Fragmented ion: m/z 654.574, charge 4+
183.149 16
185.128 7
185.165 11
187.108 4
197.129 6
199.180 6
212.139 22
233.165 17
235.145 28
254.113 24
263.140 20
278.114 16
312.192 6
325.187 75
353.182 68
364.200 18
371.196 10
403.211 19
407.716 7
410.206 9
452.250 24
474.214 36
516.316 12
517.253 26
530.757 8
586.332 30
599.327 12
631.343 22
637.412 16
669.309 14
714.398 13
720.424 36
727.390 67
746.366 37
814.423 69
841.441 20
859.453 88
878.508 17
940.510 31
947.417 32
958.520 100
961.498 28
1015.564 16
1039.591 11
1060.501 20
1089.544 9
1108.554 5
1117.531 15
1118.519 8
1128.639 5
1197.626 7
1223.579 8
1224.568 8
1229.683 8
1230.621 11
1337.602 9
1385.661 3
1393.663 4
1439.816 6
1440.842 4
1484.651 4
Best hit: GLPYRATENDIYNFFSPLNPMR
Assignment confidence: 0.90
Modifications: none; Molecular formula: C119H175N31O34S; Monoisotopic mass: 2614.2638 Da; Cleavages seen: 9 of 21; From protein: Heterogeneous nuclear ribonucleoprotein H2 (Hnrnph2, P70333); Measured neutral mass: 2614.267 Da; Order not fixed by the main ion series: G1-D10, P17-L18, P20-R22
Peak annotations:
ion	m/z
internal PLN	325.187
y6²⁺	364.200
y3	403.211
y7²⁺	407.716
y4	517.253
y6	727.390
y7	814.423
y8	961.498
y9	1108.554
b10	1117.531
b11	1230.621
y11	1385.661
b12	1393.663

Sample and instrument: Sample organism: Mus musculus. Conditions of this sample: material: nuclear extract; extract: GFP-trap immunoprecipitate. Protein cleavage by trypsin. Instrument = Q Exactive HF-X; fragmentation = HCD.